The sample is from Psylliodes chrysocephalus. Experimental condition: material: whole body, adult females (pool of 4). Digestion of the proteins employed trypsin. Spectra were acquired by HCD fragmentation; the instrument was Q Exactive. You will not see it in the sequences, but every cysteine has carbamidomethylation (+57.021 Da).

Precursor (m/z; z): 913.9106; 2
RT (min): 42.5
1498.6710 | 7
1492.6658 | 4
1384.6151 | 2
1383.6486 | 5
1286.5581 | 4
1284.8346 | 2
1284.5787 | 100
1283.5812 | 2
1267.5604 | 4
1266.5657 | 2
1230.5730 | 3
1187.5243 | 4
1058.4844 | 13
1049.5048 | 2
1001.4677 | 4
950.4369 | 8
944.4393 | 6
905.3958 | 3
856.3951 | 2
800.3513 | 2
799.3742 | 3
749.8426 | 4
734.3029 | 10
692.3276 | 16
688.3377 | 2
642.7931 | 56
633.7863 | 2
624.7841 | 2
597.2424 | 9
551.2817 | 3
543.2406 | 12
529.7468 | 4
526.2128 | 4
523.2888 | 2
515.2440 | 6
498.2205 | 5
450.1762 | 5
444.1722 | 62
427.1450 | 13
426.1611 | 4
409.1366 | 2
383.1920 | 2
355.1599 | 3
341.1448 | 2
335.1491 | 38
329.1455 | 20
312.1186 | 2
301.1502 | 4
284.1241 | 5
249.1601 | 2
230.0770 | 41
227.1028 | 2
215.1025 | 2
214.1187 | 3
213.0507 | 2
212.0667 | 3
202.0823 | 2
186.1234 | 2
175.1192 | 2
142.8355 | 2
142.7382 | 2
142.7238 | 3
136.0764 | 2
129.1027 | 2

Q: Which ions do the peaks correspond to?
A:
- 175.1192: y1+
- 335.1491: y2+
- 450.1762: y3+
- 597.2424: y4+
- 734.3029: y5+
- 944.4393: y7+
- 1001.4677: y8+
- 1058.4844: y9+
- 529.7468: y9++
- 1187.5243: y10+
- 1284.5787: y11+
- 642.7931: y11++
- 1383.6486: y12+
- 692.3276: y12++
- 1498.6710: y13+
- 749.8426: y13++
- 799.3742: y14++
- 856.3951: y15++
- 230.0770: b2+
- 329.1455: b3+
- 444.1722: b4+
- 543.2406: b5+
- 1230.5730: b12+
- 1492.6658: b14+
- 1266.5657: y11-H2O+
- 1267.5604: y11-NH3+
- 633.7863: y11-H2O++
- 212.0667: b2-H2O+
- 213.0507: b2-NH3+
- 312.1186: b3-NH3+
- 426.1611: b4-H2O+
- 427.1450: b4-NH3+
- 526.2128: b5-NH3+
- 202.0823: a2+
- 301.1502: a3+
- 515.2440: a5+
- 905.3958: precursor-NH3++
- 186.1234: int NV-CO
- 214.1187: int NV
- 215.1025: int VD
- 227.1028: int PE
- 284.1241: int PEG
- 341.1448: int PEGG
- 383.1920: int VPEG
- 551.2817: int PEGGPI

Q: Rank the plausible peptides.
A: DNVDVPEGGPIHFDCR - secure

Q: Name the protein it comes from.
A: Titin (PSYICH_LOCUS13344, A0A9P0D1M7), residues 3665 to 3680.

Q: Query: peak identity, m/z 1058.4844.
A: m/z 1058.4844: y9+, the last 9 residues (GGPIHFDCR), charge 1+.

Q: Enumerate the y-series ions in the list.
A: y1, y2, y3, y4, y5, y7, y8, y9, y10, y11, y12, y13, y14 and y15.